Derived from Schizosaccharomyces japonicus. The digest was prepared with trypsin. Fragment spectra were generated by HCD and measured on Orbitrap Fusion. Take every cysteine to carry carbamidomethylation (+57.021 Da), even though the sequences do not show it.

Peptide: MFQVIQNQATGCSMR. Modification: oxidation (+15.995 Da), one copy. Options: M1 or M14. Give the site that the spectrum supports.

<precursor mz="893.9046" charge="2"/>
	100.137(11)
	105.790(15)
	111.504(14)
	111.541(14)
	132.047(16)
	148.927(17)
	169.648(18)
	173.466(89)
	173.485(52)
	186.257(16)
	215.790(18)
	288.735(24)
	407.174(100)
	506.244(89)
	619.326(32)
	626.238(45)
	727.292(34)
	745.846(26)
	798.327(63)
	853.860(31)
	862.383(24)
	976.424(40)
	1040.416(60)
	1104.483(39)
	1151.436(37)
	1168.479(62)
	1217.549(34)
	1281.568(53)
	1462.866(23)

M14 accounts for b3 at 407.174, b4 at 506.244 and y7 at 798.327, which M1 cannot do. The modification lies on M14, hence MFQVIQNQATGCSM(ox)R.

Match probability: 99%
Peak assignments: [(626.238, "y5"), (727.292, "y6"), (798.327, "y7"), (1040.416, "y9"), (1168.479, "y10"), (1281.568, "y11"), (407.174, "b3"), (506.244, "b4"), (619.326, "b5"), (862.383, "y8-CH4SO"), (976.424, "y9-CH4SO"), (1104.483, "y10-CH4SO"), (745.846, "y13-H2O++")]